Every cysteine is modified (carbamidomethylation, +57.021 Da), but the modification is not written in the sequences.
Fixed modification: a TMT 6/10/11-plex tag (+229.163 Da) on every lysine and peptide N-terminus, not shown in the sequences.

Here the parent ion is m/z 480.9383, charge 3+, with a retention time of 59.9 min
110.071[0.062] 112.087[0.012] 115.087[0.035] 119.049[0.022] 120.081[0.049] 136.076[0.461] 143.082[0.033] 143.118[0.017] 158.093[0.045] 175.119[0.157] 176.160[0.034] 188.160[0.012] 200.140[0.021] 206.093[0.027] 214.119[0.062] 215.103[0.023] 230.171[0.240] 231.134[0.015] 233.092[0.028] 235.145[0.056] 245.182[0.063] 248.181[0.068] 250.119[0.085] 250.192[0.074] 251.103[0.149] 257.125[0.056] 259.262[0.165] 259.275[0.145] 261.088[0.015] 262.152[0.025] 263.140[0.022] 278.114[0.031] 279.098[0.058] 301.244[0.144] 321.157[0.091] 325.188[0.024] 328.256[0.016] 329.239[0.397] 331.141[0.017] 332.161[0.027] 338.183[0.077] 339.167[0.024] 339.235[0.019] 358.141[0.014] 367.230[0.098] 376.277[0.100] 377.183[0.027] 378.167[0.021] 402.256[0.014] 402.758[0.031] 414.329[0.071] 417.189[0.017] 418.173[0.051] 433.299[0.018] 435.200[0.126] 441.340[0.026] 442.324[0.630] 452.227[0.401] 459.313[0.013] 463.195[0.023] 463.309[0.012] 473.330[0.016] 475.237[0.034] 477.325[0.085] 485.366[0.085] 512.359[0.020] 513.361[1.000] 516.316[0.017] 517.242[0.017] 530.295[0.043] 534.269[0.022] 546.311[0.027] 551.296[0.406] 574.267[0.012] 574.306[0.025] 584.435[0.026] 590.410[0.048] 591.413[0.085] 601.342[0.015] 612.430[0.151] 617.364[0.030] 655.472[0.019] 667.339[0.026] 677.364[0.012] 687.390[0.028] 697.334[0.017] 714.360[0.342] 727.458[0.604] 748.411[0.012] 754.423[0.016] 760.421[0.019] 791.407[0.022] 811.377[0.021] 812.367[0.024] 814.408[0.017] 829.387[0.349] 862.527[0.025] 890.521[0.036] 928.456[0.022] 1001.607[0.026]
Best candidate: VIAVDYVNYR (secure, 99%)
Monoisotopic mass: 1439.7976 Da
Error: -3.1 ppm
Bonds covered: 9 of 9
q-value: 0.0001
Protein match: Uncharacterized zinc-type alcohol dehydrogenase-like protein AdhB (adhB, O06012)
Location: 206-215
Protein's organism: Bacillus subtilis
Stretches of unproven order: none
Peak identities:
mz,ion
112.087,imm(R-NH3)
136.076,imm(Y)
158.093,y1-NH3
175.119,y1
214.119,internal VN
215.103,internal VD
230.171,tag ion
235.145,internal YV-CO
250.119,internal NY-CO
251.103,internal DY-CO
263.140,internal YV
278.114,internal NY
279.098,internal DY
301.244,a1
321.157,y2-NH3
329.239,b1
338.183,y2
377.183,internal YVN
378.167,internal VDY
414.329,a2
435.200,y3-NH3
442.324,b2
452.227,y3
485.366,a3
513.361,b3
534.269,y4-NH3
551.296,y4
584.435,a4
612.430,b4
697.334,y5-NH3
714.360,y5
727.458,b5
811.377,y6-H2O
812.367,y6-NH3
829.387,y6
862.527,a6
890.521,b6
928.456,y7

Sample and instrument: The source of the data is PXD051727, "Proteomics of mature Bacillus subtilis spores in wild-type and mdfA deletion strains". The sample comes from Bacillus subtilis PY79. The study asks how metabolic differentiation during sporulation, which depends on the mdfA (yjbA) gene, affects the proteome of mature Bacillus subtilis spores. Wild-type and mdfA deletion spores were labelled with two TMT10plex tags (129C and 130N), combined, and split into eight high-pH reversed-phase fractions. Sample conditions: strain: PY79; material: mature spores; extract: high pH reversed-phase peptide fraction; fraction: 4. Digestion was done with trypsin. Acquired on Orbitrap Fusion.